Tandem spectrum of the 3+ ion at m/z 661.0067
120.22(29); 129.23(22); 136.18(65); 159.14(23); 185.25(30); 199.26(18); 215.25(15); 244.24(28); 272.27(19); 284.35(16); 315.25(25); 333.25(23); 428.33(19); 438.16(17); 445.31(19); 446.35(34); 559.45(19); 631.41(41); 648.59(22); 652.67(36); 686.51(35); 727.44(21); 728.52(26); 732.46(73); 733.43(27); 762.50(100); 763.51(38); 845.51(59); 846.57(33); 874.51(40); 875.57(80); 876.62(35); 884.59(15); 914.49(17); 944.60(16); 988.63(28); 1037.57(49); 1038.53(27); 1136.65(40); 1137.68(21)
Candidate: [+42.0106]-KAQVEEFYVITWNSPK
Reliability: doubtful, 35%
Could also be: another sequence or form (leaning, 65%)
Fragment assignments: 732.46 y6, 136.18 imm Y, 845.51 y7, 1037.57 b8, 631.41 y5, 1136.65 b9, 874.51 b7, 846.57 y7 isotope, 120.22 imm F, 244.24 y2, 1038.53 b8 isotope, 733.43 y6 isotope, 159.14 imm W, 129.23 y1-H2O, 727.44 b6, 1137.68 b9 isotope, 445.31 y4, 428.33 y4-NH3, 944.60 y8

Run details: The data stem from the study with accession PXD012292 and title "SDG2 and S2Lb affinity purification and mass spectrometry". Organism of origin: Arabidopsis thaliana. Sample conditions: material: seedlings; time: 10 days old. Proteins were proteolysed with trypsin. Data were collected on Orbitrap Fusion. Fragment tolerance: 0.5 m/z.